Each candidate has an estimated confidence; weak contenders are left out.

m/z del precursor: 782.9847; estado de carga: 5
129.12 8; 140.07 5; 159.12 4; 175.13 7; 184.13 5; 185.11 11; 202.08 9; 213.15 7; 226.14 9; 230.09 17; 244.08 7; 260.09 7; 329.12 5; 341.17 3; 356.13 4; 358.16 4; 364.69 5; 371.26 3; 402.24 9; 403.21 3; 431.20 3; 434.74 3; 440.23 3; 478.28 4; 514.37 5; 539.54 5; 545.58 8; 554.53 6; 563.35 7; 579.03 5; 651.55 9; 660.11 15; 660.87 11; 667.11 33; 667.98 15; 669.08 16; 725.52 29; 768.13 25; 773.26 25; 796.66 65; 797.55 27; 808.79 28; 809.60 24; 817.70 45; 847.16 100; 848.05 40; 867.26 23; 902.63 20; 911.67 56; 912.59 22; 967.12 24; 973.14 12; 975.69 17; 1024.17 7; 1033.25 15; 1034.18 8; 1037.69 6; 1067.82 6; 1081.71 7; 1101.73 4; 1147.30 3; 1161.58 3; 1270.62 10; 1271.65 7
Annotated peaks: 847.16 [y15++]; 796.66 [y14++]; 911.67 [y16++]; 817.70 [b14++]; 667.11 [y11++]; 725.52 [b12++]; 768.13 [y13++ or b20-H2O+++]; 867.26 [b15++]; 230.09 [b2]; 975.69 [y17++]; 669.08 [b11++]; 1033.25 [y18++]; 402.24 [y3]; 202.08 [a2]; 175.13 [y1]; 213.15 [b2-NH3]; 364.69 [y6++]; 514.37 [y8++]; 159.12 [imm(W)]; 403.21 [y3 isotope]
Assignment: QTPQPLRHQSYILAVNDQETGSDTTCWLPNDARR
Confidence: 98%
Modifications: none
Theoretical neutral mass: 3909.8816 Da
Precursor mass error: +1.4 ppm
Explained intensity: 52%
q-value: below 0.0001
Protein: Rho GTPase-activating protein 21 (Arhgap21, Q6DFV3)
Location: 740-773
Precursor neutral mass: 3909.887 Da
Order not fixed by the main ion series: Q1-T2, P3-Y11, L13-A14, G21-D23, T24-C26, W27-L28, P29-D31, A32-R33

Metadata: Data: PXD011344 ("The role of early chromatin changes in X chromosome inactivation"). Sample species: Mus musculus. Conditions of this sample: strain: TX1072 female embryonic stem cell line or derived clone; material: embryonic stem cell nuclear extract; extract: anti-FLAG immunoprecipitation, on-bead digest. The peptides result from digestion with trypsin. The instrument was Orbitrap Fusion, and the fragmentation method was HCD. MS2 resolution: low (0.5 m/z tolerance).